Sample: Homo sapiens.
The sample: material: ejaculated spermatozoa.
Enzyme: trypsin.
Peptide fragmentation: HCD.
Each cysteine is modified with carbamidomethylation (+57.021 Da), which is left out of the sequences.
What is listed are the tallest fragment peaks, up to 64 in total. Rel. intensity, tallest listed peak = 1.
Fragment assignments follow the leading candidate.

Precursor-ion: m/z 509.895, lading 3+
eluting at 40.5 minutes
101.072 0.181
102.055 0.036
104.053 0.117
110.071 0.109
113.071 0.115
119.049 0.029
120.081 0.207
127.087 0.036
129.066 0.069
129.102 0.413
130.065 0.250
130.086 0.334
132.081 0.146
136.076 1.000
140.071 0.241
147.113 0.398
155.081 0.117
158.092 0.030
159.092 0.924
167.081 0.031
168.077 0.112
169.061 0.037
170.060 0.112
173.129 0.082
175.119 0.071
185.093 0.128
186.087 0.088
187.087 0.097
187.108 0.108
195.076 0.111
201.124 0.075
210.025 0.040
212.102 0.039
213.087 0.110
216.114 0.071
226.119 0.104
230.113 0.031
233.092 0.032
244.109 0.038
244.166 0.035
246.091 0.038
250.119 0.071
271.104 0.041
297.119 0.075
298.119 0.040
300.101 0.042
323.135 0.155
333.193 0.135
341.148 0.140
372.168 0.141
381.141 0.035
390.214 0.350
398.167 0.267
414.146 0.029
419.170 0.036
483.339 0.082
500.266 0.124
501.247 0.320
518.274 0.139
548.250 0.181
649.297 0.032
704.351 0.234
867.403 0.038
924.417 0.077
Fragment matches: 147.113 [y1 +K], 333.193 [y2 +W], 390.214 [y3 +G], 518.274 [y4 +Q], 704.351 [y5 +W], 649.297 [y10++], 129.102 [y1-H2O], 130.086 [y1-NH3], 500.266 [y4-H2O], 501.247 [y4-NH3], 213.087 [b2-H2O], 341.148 [b3-H2O], 398.167 [b4-H2O], 102.055 [a1], 158.092 [internal QG-CO], 186.087 [internal QG], 212.102 [internal TQ-H2O], 216.114 [internal GW-CO], 230.113 [internal TQ], 244.109 [internal GW], 246.091 [internal MN], 372.168 [internal WQG], 101.072 [imm(Q)], 104.053 [imm(M)], 136.076 [imm(Y)], 159.092 [imm(W)]
Best candidate: ETQGMNYWQGWK, probability 99%
Mods: none; Chemical formula: C69H94N18O20S; Matched intensity: 63%